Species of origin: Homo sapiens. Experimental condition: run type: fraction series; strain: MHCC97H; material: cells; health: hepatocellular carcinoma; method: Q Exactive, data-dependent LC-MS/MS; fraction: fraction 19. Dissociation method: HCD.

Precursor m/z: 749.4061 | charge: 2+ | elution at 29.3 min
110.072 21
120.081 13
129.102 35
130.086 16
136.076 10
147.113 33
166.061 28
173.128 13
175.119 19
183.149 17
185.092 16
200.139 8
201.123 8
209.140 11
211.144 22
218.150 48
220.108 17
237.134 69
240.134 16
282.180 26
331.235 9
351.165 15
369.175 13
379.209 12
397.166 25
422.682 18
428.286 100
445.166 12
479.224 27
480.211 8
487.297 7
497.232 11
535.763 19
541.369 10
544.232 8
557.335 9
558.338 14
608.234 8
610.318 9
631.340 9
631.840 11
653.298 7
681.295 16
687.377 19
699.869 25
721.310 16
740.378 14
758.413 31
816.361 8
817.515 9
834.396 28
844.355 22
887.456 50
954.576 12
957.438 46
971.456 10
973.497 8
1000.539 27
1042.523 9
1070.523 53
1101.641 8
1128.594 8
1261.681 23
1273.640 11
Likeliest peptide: VHC(+57.02)FHYLIPLAK (high, 99%)
Mods: carbamidomethylation on C3
Chemical formula: C72H108N18O15S
Share of listed intensity explained: 65%
Protein match: Exocyst complex component 4 (EXOC4, Q96A65)
Measured neutral mass: 1496.798 Da
Stretches of unproven order: none
Identified fragments: 147.113 -> y1, 218.150 -> y2, 331.235 -> y3, 428.286 -> y4, 541.369 -> y5, 817.515 -> y7, 954.576 -> y8, 1101.641 -> y9, 1261.681 -> y10, 631.340 -> y10^2, 699.869 -> y11^2, 237.134 -> b2, 397.166 -> b3, 544.232 -> b4, 681.295 -> b5, 844.355 -> b6, 422.682 -> b6^2, 957.438 -> b7, 479.224 -> b7^2, 1070.523 -> b8, 535.763 -> b8^2, 129.102 -> y1-18, 130.086 -> y1-17, 200.139 -> y2-18, 201.123 -> y2-17, 209.140 -> a2, 653.298 -> a5, 816.361 -> a6, 1042.523 -> a8, 183.149 -> IP-28 internal, 211.144 -> IP internal, 282.180 -> PLA internal, 445.166 -> HC(+57.02)F internal, 110.072 -> H immonium, 120.081 -> F immonium, 136.076 -> Y immonium, 631.840 -> y10^2+i